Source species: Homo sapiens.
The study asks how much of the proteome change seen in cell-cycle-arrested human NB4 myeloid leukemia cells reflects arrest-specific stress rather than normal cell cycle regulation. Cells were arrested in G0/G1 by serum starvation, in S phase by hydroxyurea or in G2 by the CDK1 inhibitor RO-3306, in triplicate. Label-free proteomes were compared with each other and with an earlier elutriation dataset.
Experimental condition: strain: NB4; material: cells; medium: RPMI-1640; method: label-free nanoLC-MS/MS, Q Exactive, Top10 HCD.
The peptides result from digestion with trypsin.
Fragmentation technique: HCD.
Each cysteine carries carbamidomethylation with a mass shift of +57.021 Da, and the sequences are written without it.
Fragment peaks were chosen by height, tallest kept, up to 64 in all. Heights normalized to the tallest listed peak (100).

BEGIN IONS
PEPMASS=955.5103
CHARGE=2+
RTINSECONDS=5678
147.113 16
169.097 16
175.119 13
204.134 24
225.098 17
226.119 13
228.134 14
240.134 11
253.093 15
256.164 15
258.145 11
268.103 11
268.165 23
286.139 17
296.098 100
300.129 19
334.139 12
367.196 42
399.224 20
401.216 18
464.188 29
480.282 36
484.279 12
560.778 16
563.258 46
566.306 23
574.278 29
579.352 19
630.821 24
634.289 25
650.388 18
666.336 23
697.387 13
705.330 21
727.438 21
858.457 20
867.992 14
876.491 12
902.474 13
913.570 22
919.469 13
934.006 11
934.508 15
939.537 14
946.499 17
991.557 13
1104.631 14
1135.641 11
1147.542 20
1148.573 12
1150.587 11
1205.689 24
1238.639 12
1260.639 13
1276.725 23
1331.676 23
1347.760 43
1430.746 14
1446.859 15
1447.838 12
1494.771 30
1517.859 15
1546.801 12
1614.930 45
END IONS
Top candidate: (carb)-DHPAVAATLNNLAVLYGK (high)
Cleavages seen: 16 of 17
Assignments:
147.113  y1
169.097  internal-PA
204.134  y2
228.134  internal-LN
268.103  a2
268.165  internal-PAV
296.098  b2
367.196  y3
464.188  b4
480.282  y4
563.258  b5
574.278  b11++
579.352  y5
630.821  b12++
634.289  b6
650.388  y6
666.336  b13++
705.330  b7
867.992  y17-NH3++
876.491  y17++
919.469  b9
946.499  parent-H2O++
991.557  y9
1104.631  y10
1147.542  b11
1205.689  y11
1260.639  b12
1276.725  y12
1331.676  b13
1347.760  y13
1430.746  b14
1517.859  y15
1614.930  y16